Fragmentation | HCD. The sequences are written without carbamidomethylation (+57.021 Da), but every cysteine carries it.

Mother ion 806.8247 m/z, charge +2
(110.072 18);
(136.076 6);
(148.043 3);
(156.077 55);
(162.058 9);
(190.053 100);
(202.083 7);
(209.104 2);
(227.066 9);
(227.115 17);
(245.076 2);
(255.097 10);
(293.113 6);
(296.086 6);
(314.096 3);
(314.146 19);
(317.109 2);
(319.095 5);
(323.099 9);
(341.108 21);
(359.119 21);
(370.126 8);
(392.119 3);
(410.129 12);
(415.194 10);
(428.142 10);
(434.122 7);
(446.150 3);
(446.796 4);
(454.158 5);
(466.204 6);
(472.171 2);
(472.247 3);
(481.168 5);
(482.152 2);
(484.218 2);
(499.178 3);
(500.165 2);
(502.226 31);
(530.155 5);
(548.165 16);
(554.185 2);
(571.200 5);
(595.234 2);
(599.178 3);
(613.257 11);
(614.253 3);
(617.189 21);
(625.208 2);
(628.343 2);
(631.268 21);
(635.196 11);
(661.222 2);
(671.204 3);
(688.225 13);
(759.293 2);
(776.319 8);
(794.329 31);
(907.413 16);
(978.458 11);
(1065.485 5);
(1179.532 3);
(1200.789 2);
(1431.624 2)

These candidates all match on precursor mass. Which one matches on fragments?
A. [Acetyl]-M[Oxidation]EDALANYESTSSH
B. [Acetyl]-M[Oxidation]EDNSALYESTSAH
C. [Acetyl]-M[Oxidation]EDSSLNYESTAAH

Option B.

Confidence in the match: 99%
Assigned peaks: {"y1": 156.077, "y2": 227.115, "y3": 314.146, "y4": 415.194, "y5": 502.226, "y6": 631.268, "y7": 794.329, "y8": 907.413, "y9": 978.458, "y10": 1065.485, "y11": 1179.532, "b1": 190.053, "b2": 319.095, "b3": 434.122, "b4": 548.165, "b5": 635.196, "y2-H2O": 209.104, "y5-H2O": 484.218, "y6-H2O": 613.257, "y7-H2O": 776.319, "b2-CH4SO": 255.097, "b3-CH4SO": 370.126, "b4-H2O": 530.155, "b5-CH4SO": 571.200, "b5-H2O": 617.189, "b6-H2O": 688.225, "a1": 162.058, "NS internal": 202.083, "ED-H2O internal": 227.066, "ED internal": 245.076, "YE internal": 293.113, "DNS internal": 317.109, "EDN-H2O internal": 341.108, "EDN internal": 359.119, "EDNS internal": 446.150, "H immonium": 110.072, "Y immonium": 136.076}